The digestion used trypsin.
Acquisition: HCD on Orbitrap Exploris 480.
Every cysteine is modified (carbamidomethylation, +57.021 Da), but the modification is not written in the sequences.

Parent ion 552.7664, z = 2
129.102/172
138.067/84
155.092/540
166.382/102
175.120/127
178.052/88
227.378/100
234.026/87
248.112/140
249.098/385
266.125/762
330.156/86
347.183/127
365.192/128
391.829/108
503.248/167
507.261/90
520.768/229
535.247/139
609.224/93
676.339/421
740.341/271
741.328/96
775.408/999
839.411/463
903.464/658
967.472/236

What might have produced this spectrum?
HQVAAFM(+15.99)ER
Confidence: 99%

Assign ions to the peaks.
{"175.120": "y(1)", "740.341": "y(6)", "839.411": "y(7)", "967.472": "y(8)", "266.125": "b(2)", "365.192": "b(3)", "507.261": "b(5)", "676.339": "y(6)-CH4SO", "775.408": "y(7)-CH4SO", "903.464": "y(8)-CH4SO", "248.112": "b(2)-H2O", "249.098": "b(2)-NH3", "347.183": "b(3)-H2O", "520.768": "parent-CH4SO(2+)"}